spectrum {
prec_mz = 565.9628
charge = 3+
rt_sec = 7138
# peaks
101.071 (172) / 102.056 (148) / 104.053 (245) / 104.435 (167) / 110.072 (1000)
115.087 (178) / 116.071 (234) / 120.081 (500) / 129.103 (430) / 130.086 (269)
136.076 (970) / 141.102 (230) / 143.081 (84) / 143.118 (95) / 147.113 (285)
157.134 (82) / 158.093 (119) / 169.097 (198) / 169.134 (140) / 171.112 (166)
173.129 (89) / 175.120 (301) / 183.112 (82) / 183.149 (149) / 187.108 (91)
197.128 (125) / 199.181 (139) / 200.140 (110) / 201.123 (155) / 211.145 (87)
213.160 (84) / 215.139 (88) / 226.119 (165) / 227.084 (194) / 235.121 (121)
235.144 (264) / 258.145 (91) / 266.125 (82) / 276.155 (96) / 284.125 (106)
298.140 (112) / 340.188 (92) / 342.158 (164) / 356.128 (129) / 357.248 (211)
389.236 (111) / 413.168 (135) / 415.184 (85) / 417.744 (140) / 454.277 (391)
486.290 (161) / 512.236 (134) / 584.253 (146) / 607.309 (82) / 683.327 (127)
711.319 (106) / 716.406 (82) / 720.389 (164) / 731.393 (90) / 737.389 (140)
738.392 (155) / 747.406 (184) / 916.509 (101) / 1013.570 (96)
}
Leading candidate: GFHQNVPAEDVIIEK (99%)
Elemental formula: C76H118N20O24
Calculated mass: 1694.8628 Da
Intensity explained: 38%
From protein: Peptidyl-prolyl cis-trans isomerase (L490_1506, A0ABR4RAL3)
Measured neutral mass: 1694.867 Da
Residues the ladder does not order: G1-H3, Q4-N5, A8-E9, D10-I12
Fragment ions: y1 = 147.113, y2 = 276.155, y3 = 389.236, y6 = 716.406, y8 = 916.509, y9 = 1013.570, b3 = 342.158, b5 = 584.253, b6 = 683.327, y1-H2O = 129.103, y1-NH3 = 130.086, y2-H2O = 258.145, y13-H2O 2+ = 737.389, int PAE = 298.140, int PAED = 413.168, int AEDV = 415.184, int PAEDV = 512.236, Q immonium = 101.071, E immonium = 102.056, H immonium = 110.072, F immonium = 120.081

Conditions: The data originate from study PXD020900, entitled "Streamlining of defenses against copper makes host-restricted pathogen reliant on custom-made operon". The material is from Bordetella bronchiseptica. Sample conditions: material: cells; medium: Stainer-Scholte medium. The proteins underwent trypsin digestion. Mass spectrometer: Q Exactive.